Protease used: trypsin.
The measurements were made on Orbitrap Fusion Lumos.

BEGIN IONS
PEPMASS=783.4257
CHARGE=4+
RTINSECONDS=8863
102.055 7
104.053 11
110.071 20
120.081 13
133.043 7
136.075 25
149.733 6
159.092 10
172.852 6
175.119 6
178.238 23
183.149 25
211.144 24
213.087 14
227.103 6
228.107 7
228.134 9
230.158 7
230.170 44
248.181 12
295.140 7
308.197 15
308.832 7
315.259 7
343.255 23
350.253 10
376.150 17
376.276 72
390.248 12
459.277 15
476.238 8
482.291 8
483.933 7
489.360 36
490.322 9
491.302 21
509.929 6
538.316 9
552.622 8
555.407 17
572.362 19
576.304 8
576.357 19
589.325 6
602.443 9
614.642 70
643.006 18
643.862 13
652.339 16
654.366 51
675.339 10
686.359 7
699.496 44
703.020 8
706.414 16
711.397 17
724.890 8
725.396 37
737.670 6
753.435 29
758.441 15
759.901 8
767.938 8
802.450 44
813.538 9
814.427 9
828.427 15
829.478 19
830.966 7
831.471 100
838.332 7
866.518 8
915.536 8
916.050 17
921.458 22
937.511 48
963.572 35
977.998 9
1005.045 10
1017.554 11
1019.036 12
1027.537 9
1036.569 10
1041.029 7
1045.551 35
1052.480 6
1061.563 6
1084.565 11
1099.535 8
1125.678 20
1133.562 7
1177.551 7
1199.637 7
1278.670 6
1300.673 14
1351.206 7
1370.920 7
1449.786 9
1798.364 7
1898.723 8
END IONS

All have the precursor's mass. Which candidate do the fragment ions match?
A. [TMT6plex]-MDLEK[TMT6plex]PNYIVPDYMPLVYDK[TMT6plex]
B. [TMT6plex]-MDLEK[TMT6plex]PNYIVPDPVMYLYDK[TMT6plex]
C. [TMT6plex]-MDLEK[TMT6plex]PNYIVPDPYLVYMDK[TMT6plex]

A = [TMT6plex]-MDLEK[TMT6plex]PNYIVPDYMPLVYDK[TMT6plex]. How many b and y ions does each candidate match? 17 for A, 12 for B and 10 for C.

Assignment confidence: 99%
Fragment annotation: imm. E 102.055, imm. M 104.053, imm. Y 136.075, whole tag 230.170, int. PDY 376.150, y1 376.276, b2 476.238, y6++ 482.291, y2 491.302, b5++ 538.316, b3 589.325, b7++ 643.862, y3 654.366, b8++ 725.396, y4 753.435, b10++ 831.471, y5 866.518, b12++ 937.511, y6 963.572, b13++ 1019.036, b14++ 1084.565, b8 1449.786